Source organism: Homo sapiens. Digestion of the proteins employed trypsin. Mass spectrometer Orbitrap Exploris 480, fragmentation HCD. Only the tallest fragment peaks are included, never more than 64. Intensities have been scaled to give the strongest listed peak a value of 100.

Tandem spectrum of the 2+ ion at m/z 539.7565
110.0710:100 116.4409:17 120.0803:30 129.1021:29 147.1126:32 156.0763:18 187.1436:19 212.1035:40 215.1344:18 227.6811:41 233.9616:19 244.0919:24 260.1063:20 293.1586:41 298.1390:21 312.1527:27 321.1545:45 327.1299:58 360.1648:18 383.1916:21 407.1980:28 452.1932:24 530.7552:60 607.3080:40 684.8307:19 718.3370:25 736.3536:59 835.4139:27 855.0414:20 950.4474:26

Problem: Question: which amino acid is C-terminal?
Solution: K = lysine.

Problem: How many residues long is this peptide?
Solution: It contains 9 residues.

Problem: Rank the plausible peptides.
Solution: QDVESLMEK
Conf.: 99%

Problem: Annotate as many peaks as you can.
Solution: 129.1021 is y1-H2O+; 147.1126 is y1+; 244.0919 is b2+; 360.1648 is y6-NH3++; 407.1980 is y3+; 530.7552 is parent-H2O++; 607.3080 is y5+; 718.3370 is y6-H2O+; 736.3536 is y6+; 835.4139 is y7+; 950.4474 is y8+